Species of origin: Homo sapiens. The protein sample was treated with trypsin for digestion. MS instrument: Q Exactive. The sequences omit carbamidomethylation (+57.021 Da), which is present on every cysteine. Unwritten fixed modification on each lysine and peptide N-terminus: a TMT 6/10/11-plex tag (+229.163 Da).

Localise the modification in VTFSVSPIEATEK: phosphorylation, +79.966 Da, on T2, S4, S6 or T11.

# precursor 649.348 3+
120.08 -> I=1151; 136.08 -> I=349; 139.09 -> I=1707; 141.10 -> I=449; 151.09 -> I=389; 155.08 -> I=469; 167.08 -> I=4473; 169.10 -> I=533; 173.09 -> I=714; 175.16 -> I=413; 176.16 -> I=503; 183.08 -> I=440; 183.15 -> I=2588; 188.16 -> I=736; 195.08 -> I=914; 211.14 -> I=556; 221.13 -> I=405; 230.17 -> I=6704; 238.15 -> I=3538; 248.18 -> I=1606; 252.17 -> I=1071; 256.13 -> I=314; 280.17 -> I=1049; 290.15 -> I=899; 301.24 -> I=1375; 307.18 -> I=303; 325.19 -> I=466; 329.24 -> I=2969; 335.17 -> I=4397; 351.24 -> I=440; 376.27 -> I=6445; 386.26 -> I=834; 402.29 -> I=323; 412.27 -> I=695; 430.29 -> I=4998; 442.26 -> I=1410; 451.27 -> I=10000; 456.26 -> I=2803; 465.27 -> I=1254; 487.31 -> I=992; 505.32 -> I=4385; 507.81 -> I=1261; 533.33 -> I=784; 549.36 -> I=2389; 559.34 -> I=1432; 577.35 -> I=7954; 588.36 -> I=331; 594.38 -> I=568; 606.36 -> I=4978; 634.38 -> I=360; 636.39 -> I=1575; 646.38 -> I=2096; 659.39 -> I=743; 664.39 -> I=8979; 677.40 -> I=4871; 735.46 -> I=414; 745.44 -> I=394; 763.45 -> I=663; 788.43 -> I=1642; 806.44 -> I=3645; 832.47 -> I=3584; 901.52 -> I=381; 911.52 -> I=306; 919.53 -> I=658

It is S6, and not S4, that fits b4 at 664.39 and b5 at 763.45. Supporting ion data: b2 at 430.29, b3 at 577.35 and b4 at 664.39. Fit: S6, not T2. y3 at 606.36, y4 at 677.40 and y5 at 806.44 can be explained by S6 but not by T11. The modification is placed on S6, which gives VTFSVS[+79.9663]PIEATEK.

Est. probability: 0.99
Explained peaks: 120.08 F immonium, 155.08 internal-AT-H2O, 173.09 internal-AT, 183.15 internal-PI-CO, 211.14 internal-PI, 230.17 cleaved tag, 301.24 a1, 329.24 b1, 376.27 y1, 402.29 a2, 412.27 b2-H2O, 430.29 b2, 487.31 y2-H2O, 505.32 y2, 549.36 a3, 559.34 b3-H2O, 577.35 b3, 588.36 y3-H2O, 606.36 y3, 636.39 a4, 646.38 b4-H2O, 659.39 y4-H2O, 664.39 b4, 677.40 y4, 735.46 a5, 745.44 b5-H2O, 763.45 b5, 788.43 y5-H2O, 806.44 y5, 832.47 b6-H3PO4, 901.52 y6-H2O, 919.53 y6